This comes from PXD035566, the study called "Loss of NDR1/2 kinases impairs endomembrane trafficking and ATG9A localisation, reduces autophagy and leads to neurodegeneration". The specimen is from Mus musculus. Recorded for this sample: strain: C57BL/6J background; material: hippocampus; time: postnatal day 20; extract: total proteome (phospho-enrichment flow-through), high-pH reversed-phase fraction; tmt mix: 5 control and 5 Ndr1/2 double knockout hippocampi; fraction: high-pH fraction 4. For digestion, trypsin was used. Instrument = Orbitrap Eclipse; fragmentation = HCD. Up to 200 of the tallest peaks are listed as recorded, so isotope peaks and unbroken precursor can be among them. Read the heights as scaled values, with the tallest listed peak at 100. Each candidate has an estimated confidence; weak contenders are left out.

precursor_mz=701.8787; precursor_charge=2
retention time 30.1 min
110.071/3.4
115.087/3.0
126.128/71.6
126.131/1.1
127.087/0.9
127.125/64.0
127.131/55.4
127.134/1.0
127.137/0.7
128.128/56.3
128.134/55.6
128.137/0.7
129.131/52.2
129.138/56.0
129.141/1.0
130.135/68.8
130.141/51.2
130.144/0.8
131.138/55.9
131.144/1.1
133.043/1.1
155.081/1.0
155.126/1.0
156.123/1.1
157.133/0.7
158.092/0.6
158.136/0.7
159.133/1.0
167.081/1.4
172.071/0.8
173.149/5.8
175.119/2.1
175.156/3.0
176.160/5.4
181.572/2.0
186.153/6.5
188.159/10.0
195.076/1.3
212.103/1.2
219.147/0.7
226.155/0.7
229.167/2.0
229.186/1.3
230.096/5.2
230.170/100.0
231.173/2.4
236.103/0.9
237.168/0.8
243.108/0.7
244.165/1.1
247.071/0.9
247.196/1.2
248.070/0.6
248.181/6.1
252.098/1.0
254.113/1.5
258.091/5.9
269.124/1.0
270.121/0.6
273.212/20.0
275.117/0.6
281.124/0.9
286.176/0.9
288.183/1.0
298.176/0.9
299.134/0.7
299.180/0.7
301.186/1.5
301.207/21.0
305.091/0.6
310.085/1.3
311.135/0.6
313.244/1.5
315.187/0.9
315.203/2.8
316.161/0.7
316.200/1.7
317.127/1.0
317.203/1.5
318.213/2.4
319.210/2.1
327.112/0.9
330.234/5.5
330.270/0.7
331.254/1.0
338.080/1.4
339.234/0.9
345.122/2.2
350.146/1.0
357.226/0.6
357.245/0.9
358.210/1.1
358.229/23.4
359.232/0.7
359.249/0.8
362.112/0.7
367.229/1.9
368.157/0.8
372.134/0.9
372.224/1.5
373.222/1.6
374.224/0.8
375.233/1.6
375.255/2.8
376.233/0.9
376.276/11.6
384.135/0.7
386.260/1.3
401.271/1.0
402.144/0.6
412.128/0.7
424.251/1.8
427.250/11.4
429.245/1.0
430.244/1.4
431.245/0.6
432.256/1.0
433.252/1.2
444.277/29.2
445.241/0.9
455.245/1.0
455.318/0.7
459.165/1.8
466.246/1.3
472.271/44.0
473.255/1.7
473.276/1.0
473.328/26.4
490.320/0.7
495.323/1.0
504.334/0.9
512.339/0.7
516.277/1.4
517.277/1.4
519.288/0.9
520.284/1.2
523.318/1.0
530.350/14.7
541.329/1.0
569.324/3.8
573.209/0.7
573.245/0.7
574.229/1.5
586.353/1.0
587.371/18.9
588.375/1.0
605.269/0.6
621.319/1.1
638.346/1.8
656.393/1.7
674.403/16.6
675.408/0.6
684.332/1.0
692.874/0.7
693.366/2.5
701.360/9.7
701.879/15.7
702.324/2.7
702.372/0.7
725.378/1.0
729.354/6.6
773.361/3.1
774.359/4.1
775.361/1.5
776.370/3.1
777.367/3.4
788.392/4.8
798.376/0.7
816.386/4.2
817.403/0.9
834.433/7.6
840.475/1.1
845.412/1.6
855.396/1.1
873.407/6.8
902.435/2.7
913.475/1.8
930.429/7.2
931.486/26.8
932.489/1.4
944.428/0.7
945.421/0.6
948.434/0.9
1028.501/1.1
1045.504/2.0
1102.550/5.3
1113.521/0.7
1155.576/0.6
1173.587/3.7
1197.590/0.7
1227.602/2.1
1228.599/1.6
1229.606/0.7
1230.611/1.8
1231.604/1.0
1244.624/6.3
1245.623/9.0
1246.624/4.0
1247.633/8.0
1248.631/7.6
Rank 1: (+229.16)-AGNPC(+57.02)SGGPK(+229.16)
Confidence: firm, 99%
Precursor mass error: -0.8 ppm; Intensity explained: 83%; Source protein: Junctophilin-3 (Jph3, Q9ET77); Residues: 590-599; Protein's organism: Mus musculus; Precursor neutral mass: 1401.743 Da; Residues whose order the peaks leave open: none
Fragment assignments: {"126.128": "reporter", "126.131": "reporter", "127.087": "internal GP-CO", "127.125": "reporter", "127.131": "reporter", "127.134": "reporter", "127.137": "reporter", "128.128": "reporter", "128.134": "reporter", "128.137": "reporter", "129.131": "reporter", "129.138": "reporter", "129.141": "reporter", "130.135": "reporter", "130.141": "reporter", "130.144": "reporter", "131.138": "reporter", "131.144": "reporter", "133.043": "Imm-C(cam)", "155.081": "internal GP", "172.071": "internal GN", "212.103": "internal NP", "230.096": "internal PC(+57.02)-CO", "230.170": "tag ion", "231.173": "tag ion M+1", "248.070": "internal C(+57.02)S", "258.091": "internal PC(+57.02)", "269.124": "internal GNP", "273.212": "a1", "299.134": "internal SGGP", "301.207": "b1", "305.091": "internal C(+57.02)SG", "327.112": "internal PC(+57.02)S-H2O", "330.234": "a2", "345.122": "internal PC(+57.02)S", "358.229": "b2", "359.232": "b2 M+1", "359.249": "y1-NH3", "362.112": "internal C(+57.02)SGG", "372.134": "internal NPC(+57.02)", "376.276": "y1", "402.144": "internal PC(+57.02)SG", "444.277": "a3", "455.245": "b3-NH3", "455.318": "y2-H2O", "459.165": "internal NPC(+57.02)S", "466.246": "y7²⁺", "472.271": "b3", "473.276": "b3 M+1", "473.328": "y2", "512.339": "y3-H2O", "530.350": "y3", "541.329": "a4", "569.324": "b4", "587.371": "y4", "588.375": "y4 M+1", "656.393": "y5-H2O", "674.403": "y5", "675.408": "y5 M+1", "692.874": "precursor-H2O²⁺", "693.366": "precursor-NH3²⁺", "701.360": "a5", "701.879": "precursor²⁺", "729.354": "b5", "788.392": "a6", "798.376": "b6-H2O", "816.386": "b6", "817.403": "y6-NH3", "834.433": "y6", "845.412": "a7", "855.396": "b7-H2O", "873.407": "b7", "902.435": "a8", "913.475": "y7-H2O", "930.429": "b8", "931.486": "y7", "932.489": "y7 M+1", "1028.501": "y8-NH3", "1102.550": "y9"}